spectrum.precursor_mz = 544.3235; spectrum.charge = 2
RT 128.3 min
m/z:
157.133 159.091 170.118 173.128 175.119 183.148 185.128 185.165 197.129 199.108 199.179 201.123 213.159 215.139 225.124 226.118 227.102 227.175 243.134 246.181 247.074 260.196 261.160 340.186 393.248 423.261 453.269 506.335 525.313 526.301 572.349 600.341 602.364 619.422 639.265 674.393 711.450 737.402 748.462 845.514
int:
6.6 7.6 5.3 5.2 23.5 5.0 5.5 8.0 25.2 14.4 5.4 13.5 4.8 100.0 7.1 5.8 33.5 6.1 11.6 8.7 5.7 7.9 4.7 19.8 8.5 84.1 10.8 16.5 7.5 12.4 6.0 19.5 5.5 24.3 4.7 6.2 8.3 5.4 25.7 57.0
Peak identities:
- int. PE-CO, 199.108
- int. IL-CO, 199.179
- a2, 215.139
- b2-H2O, 225.124
- int. PE, 227.102
- int. IL, 227.175
- b2, 243.134
- y2, 246.181
- int. LF, 261.160
- b3, 340.186
- y3, 393.248
- y7++, 423.261
- int. IPEI, 453.269
- y4, 506.335
- int. PEILF, 600.341
- y5, 619.422
- y6, 748.462
- y7, 845.514
Peptide matches:
1) EIPEILFVK: 99%
Modifications: none | Elemental formula: C53H86N10O14 | Monoisotopic mass: 1086.6325 Da | Precursor error: -0.0 ppm | Intensity explained: 71% | Bond coverage: 6 of 8 | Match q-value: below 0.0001 | Source protein: D-3-phosphoglycerate dehydrogenase (serA, O67741) | Location: 521-529 | Taxon: Aquifex aeolicus | Order not fixed by the main ion series: E1-I2, V8-K9

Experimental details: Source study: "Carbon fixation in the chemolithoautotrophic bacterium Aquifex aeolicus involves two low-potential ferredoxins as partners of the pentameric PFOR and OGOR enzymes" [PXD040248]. The sample material stems from Aquifex aeolicus. Sample conditions: strain: VF5; material: cells; medium: SME mineral medium with thiosulfate under H2/CO2; time: late exponential phase; extract: total protein extract (5% SDS), S-Trap digestion. Digestion protease: trypsin. Acquisition: HCD on Q Exactive.